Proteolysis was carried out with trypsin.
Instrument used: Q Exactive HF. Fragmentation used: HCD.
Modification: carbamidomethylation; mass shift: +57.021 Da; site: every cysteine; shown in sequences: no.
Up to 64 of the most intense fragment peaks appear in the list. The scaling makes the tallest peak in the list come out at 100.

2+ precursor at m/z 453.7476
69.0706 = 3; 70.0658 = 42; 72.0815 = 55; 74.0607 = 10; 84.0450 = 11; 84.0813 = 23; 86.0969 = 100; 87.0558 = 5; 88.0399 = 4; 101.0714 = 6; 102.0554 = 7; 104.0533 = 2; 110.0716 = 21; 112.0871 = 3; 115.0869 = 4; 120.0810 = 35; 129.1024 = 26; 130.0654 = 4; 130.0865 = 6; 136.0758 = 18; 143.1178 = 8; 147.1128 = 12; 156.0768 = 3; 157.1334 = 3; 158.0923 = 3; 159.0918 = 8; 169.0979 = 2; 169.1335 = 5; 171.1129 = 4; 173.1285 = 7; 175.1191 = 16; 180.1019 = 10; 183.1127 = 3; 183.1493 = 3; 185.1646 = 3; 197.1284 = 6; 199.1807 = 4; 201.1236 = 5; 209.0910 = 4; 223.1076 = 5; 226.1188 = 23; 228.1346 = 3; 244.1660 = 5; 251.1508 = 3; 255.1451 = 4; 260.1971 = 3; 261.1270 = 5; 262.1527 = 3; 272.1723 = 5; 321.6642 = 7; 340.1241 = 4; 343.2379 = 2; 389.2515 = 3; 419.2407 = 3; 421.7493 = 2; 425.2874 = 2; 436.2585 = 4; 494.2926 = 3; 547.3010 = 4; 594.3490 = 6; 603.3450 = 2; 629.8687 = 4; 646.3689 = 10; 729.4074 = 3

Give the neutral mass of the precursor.
Taking the proton mass 1.00728 off the m/z and then multiplying by 2 gives 905.481 Da.

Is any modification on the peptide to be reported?
Yes, it is modified: oxidation on M2.

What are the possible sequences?
IM(+15.99)VQFPR (99%)

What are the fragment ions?
L/I immonium at 86.0969, V immonium at 72.0815, P immonium at 70.0658, F immonium at 120.0810, y1 at 175.1191, Q-NH3 immonium at 84.0450, y5 at 646.3689, b2-CH4SO at 197.1284, Q immonium at 101.0714, b2 at 261.1270, y2 at 272.1723, y2-NH3 at 255.1451, y4 at 547.3010, y6-CH4SO at 729.4074, y3 at 419.2407, R-NH3 immonium at 112.0871, y1-NH3 at 158.0923, internal VQ at 228.1346, precursor-CH4SO^2+ at 421.7493, M immonium at 104.0533

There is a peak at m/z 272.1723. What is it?
m/z 272.1723 is y2: the last 2 residues (PR), charge 1+.